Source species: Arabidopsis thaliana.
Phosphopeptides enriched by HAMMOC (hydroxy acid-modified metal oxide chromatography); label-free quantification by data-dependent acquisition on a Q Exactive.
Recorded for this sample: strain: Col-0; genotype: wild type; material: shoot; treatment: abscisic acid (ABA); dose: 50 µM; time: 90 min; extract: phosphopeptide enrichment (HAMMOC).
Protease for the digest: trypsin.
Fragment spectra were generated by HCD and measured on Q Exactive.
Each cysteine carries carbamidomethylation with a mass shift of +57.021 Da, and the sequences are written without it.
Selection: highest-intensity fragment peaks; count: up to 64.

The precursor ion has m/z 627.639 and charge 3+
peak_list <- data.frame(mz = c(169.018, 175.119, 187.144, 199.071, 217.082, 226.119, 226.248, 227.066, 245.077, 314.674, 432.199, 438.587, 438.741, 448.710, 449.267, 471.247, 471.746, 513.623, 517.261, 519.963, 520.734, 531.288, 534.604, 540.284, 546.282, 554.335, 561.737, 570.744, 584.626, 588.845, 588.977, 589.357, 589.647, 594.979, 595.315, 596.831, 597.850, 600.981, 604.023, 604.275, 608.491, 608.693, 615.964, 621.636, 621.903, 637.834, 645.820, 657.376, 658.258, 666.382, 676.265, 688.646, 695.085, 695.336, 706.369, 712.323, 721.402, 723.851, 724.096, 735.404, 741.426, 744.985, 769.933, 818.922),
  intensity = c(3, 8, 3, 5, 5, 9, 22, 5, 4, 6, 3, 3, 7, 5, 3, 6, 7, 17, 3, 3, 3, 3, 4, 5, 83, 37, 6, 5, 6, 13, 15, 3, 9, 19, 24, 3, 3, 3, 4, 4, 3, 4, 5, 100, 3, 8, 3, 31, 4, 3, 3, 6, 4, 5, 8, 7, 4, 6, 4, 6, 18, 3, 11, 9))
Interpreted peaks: 175.119 -> y1, 217.082 -> a2, 226.119 -> PQ internal, 227.066 -> b2-H2O, 245.077 -> b2, 449.267 -> y8++, 546.282 -> y14+++, 554.335 -> y10++, 561.737 -> b9-H2O++, 570.744 -> b9++, 584.626 -> y15+++, 588.845 -> y11-H3PO4++, 594.979 -> precursor-H3PO4+++, 595.315 -> precursor-H3PO4+++ isotope, 621.636 -> precursor-H2O+++, 637.834 -> y11++, 657.376 -> y12-H3PO4++, 676.265 -> b6-H3PO4, 706.369 -> y12++, 721.402 -> y13-H3PO4++, 741.426 -> y7, 769.933 -> y14-H3PO4++, 818.922 -> y14++
Potential peptides:
- EDPQHS(+79.97)PLRPGEIGLR (secure)
Modified residues: phosphorylation on S6
Elemental formula: C77H126N25O28P
Residues the ladder does not order: P3-Q4, P7-L8, P10-L15